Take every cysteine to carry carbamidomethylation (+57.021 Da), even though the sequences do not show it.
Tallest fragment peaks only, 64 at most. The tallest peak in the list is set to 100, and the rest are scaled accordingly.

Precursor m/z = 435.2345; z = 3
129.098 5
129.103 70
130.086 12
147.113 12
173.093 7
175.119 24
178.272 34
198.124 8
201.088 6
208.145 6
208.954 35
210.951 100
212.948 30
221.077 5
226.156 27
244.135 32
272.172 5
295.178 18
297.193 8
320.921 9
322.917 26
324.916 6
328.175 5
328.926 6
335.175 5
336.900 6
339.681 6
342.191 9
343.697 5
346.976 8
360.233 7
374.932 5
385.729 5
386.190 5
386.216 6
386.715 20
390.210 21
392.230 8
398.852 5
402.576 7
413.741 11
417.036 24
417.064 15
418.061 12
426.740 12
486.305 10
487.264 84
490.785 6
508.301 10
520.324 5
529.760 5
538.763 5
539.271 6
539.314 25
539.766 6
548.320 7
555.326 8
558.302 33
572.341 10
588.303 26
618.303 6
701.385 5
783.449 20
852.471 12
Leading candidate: KPKS[Phospho]PKAPGTGR
Posterior probability: 99%
Other candidates: -
Modifications: phosphorylation on S4
Chemical formula: C53H95N18O18P
Monoisotopic mass: 1302.6809 Da
Mass error: +0.6 ppm
Intensity explained: 37%
Annotation:
129.098 5 unknown
129.103 70 unknown
130.086 12 unknown
147.113 12 unknown
173.093 7 unknown
175.119 24 y1
178.272 34 unknown
198.124 8 unknown
201.088 6 unknown
208.145 6 b2-18
208.954 35 unknown
210.951 100 unknown
212.948 30 unknown
221.077 5 unknown
226.156 27 b2
244.135 32 y5^2
272.172 5 unknown
295.178 18 unknown
297.193 8 int. PKA
320.921 9 unknown
322.917 26 unknown
324.916 6 unknown
328.175 5 unknown
328.926 6 unknown
335.175 5 unknown
336.900 6 unknown
339.681 6 unknown
342.191 9 unknown
343.697 5 unknown
346.976 8 unknown
360.233 7 b7-98^2
374.932 5 unknown
385.729 5 unknown
386.190 5 unknown
386.216 6 unknown
386.715 20 unknown
390.210 21 y4
392.230 8 y8^2
398.852 5 unknown
402.576 7 precursor-98^3
413.741 11 unknown
417.036 24 unknown
417.064 15 unknown
418.061 12 unknown
426.740 12 y9-98^2
486.305 10 unknown
487.264 84 y5
490.785 6 y10-98^2
508.301 10 unknown
520.324 5 b5-98
529.760 5 unknown
538.763 5 unknown
539.271 6 unknown
539.314 25 y11-98^2
539.766 6 unknown
548.320 7 unknown
555.326 8 unknown
558.302 33 y6
572.341 10 unknown
588.303 26 y11^2
618.303 6 b5
701.385 5 unknown
783.449 20 y8
852.471 12 y9-98

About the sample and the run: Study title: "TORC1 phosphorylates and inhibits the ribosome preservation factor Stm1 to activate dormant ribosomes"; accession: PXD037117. The study's record names Saccharomyces cerevisiae and Homo sapiens. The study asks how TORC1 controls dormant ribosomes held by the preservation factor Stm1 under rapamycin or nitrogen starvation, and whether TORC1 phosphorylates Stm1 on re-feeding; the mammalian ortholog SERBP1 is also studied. Conditions of this sample: extract: phosphopeptides (Fe(III)-IMAC enrichment). MS/MS acquired on Orbitrap Fusion Lumos.